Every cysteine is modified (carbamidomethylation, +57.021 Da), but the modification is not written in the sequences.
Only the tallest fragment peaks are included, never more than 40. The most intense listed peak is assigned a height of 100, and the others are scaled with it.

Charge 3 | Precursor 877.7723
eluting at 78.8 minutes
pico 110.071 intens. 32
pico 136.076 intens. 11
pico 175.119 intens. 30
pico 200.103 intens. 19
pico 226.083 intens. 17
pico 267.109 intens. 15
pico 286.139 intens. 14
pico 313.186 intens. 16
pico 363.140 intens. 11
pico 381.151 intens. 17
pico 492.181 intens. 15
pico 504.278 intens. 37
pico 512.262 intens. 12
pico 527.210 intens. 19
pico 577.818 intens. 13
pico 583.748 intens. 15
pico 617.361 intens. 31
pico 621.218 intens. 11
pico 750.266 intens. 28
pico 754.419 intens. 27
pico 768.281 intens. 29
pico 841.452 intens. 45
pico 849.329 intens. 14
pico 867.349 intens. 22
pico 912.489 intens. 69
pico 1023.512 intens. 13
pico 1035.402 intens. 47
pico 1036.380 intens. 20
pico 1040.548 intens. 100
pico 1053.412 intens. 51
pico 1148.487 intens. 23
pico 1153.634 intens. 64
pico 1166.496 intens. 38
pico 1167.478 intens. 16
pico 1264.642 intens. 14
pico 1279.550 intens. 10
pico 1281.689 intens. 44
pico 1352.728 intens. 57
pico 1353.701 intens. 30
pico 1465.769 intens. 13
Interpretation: [Acetyl]-SNHEEEVADLLAQIQASHITVER
Estimated probability: 0.99
PTMs: acetylation on the N-terminus
Monoisotopic mass: 2630.2936 Da
Precursor mass error: +0.5 ppm
Bond coverage: 15 of 22
Organism: Homo sapiens
Annotated peaks: 110.071 (immonium H) | 175.119 (y1) | 200.103 (internal AQ) | 226.083 (b2-H2O) | 267.109 (internal HE) | 286.139 (internal VAD) | 313.186 (internal LAQ) | 363.140 (b3-H2O) | 381.151 (b3) | 492.181 (b4-H2O) | 504.278 (y4) | 512.262 (y9-NH3²⁺) | 527.210 (b9²⁺) | 583.748 (b10²⁺) | 617.361 (y5) | 750.266 (b6-H2O) | 754.419 (y6) | 768.281 (b6) | 841.452 (y7) | 849.329 (b7-H2O) | 867.349 (b7) | 912.489 (y8) | 1023.512 (y9-NH3) | 1035.402 (b9-H2O) | 1036.380 (b9-NH3) | 1040.548 (y9) | 1053.412 (b9) | 1148.487 (b10-H2O) | 1153.634 (y10) | 1166.496 (b10) | 1281.689 (y11) | 1352.728 (y12)

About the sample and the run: The origin of the sample is Homo sapiens. Sample conditions: clinical group: histologically normal; time: adult; material: spinal cord; extract: SDS-PAGE gel protein fractionation; method: gel fractionation, LTQ Orbitrap Elite; fraction: 06. Cleaved with trypsin. Fragmentation technique: HCD.